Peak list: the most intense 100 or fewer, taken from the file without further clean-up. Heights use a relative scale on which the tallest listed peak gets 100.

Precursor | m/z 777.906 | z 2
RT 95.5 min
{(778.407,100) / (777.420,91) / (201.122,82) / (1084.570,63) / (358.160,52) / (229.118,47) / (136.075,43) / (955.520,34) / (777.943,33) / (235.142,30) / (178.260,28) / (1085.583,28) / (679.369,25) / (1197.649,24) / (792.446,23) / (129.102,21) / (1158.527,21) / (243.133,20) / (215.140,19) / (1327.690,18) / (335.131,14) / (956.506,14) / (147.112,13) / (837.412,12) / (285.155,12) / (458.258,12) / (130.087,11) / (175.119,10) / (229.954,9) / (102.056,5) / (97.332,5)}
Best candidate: DIEIEYINGYVVK
Match confidence: 99%
Modified residues: none; Elemental formula: C72H111N15O23; Explained intensity: 58%; Bonds covered: 7 of 12; Measured neutral mass: 1553.797 Da; Order not shown by the fragments: D1-I2, N8-V12
Fragment annotation:
147.112 → y1 +K
679.369 → y6
792.446 → y7 +I
955.520 → y8 +Y
1084.570 → y9 +E
1197.649 → y10 +I
229.118 → b2 +DI
358.160 → b3 +E
129.102 → y1-H2O
130.087 → y1-NH3
201.122 → a2
215.140 → internal IE-CO
243.133 → internal IE
285.155 → internal ING
335.131 → internal NGY
136.075 → imm. Y
1085.583 → y9 M+1

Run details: The protease used was trypsin. MS/MS fragmentation: HCD.